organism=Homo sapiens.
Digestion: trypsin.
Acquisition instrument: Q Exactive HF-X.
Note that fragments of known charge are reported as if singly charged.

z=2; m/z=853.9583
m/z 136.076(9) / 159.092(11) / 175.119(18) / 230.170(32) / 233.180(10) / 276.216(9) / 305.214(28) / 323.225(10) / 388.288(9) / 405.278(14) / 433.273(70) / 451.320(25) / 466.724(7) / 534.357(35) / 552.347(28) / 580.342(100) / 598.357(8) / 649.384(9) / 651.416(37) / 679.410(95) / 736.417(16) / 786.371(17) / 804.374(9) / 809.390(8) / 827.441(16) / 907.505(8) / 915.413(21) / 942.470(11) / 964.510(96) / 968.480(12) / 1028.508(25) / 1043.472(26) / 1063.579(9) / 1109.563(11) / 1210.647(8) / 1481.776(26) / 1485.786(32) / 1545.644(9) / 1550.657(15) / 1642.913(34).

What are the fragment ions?
y1 +K[+304.2071] (451.32), y2 +M[+15.9949] (598.36), y6 (1028.51), b1 +[+304.2071]-Q (433.27), b2 +F (580.34), b3 +V (679.41), b5 +PM (907.51), b7 +SD (1109.56), y2-CH4SO (534.36), y3-CH4SO (649.38), y4-CH4SO (736.42), y6-CH4SO (964.51), y7-CH4SO (1063.58), y8-CH4SO (1210.65), a1 (405.28), a2 (552.35), a3 (651.42), cleaved tag (305.21)

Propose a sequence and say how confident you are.
[+304.2071]-QFVPMSDM[+15.9949]K[+304.2071] (0.99)